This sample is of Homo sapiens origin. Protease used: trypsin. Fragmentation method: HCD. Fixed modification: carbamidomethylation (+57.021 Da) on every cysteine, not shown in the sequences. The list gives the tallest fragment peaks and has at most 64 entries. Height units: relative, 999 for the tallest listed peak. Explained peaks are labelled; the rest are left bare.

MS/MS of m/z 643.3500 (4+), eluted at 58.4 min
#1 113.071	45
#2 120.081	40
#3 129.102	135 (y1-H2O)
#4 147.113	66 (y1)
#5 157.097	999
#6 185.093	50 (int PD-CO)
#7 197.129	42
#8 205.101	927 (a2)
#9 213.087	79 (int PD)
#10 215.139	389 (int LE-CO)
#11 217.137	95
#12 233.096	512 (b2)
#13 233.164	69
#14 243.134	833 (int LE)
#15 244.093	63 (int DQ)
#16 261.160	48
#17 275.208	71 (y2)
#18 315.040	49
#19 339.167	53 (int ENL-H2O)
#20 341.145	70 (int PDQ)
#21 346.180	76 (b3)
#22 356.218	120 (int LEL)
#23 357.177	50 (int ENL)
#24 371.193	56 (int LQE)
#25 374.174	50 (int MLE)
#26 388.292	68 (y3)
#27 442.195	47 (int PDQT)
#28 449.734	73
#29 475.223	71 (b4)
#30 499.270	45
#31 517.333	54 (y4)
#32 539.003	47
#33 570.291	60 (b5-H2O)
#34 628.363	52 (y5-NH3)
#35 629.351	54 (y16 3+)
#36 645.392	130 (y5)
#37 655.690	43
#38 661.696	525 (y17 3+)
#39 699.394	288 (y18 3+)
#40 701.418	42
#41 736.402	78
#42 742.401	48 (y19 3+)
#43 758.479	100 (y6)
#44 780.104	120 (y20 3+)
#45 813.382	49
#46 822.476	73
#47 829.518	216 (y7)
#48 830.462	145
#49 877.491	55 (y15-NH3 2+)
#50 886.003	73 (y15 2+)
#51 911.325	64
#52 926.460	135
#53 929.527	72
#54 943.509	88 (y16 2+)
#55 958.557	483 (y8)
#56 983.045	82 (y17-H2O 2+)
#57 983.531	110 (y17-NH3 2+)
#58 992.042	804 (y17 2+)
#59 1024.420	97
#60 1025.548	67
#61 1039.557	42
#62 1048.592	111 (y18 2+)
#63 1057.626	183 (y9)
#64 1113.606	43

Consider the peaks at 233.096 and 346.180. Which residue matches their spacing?
They sit 113.084 apart, and that matches leucine or isoleucine (L/I) (residue mass 113.084).

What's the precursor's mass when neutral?
Mass (neutral) 2569.371 Da, computed as (m/z − 1.00728) × 4.

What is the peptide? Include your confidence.
TMLELPDQTKENLVEALQELKK (high, 99%)

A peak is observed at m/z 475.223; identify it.
m/z 475.223 is due to b4, that is, the first 4 residues (TMLE), charge 1+.

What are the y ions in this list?
y1, y2, y3, y4, y5, y6, y7, y8, y9, y15, y16, y17, y18, y19 and y20.

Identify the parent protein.
Transcription elongation factor A N-terminal and central domain-containing protein 2 (TCEANC2, Q96MN5), residues 47 to 68.